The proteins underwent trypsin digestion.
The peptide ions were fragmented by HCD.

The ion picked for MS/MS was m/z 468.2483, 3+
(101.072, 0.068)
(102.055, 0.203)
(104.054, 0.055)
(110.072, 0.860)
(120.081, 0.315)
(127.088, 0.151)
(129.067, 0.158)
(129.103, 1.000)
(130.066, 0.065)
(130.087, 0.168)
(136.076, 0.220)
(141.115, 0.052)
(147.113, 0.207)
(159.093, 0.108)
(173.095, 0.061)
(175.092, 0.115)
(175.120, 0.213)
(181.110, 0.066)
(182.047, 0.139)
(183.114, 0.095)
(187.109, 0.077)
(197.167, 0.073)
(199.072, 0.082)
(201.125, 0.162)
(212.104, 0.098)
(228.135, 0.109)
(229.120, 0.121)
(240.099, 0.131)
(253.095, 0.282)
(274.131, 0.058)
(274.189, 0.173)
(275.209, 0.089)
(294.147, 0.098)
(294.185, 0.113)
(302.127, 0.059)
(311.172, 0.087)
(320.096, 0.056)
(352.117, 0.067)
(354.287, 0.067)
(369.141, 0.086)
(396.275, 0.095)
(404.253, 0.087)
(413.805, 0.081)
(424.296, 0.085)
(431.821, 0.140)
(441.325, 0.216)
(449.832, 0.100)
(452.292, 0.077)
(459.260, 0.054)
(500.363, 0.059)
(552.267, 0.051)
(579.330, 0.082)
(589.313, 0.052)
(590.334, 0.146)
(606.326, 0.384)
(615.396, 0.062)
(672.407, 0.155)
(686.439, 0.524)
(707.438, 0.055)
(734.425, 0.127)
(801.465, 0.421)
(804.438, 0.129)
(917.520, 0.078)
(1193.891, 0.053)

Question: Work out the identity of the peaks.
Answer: 147.113 [y1 +K], 275.209 [y2 +K], 404.253 [y3 +E], 590.334 [y4 +W], 804.438 [y6 +DV], 917.520 [y7 +L], 459.260 [y7^2], 129.103 [y1-H2O], 130.087 [y1-NH3], 240.099 [b2-H2O], 369.141 [b3-H2O], 102.055 [a1], 101.072 [imm(Q)], 159.093 [imm(W)]

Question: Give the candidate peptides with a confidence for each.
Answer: EQEVLDVWEKK - very high

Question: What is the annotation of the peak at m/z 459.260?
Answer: The peak at m/z 459.260 is the ion y7^2, which here means the last 7 residues (LDVWEKK), charge 2+.

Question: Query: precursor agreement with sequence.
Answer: The computed m/z is 468.2453; the error is therefore +6.5 ppm.

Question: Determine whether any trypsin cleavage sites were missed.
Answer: The missed-cleavage count is 1, with no cut after K10.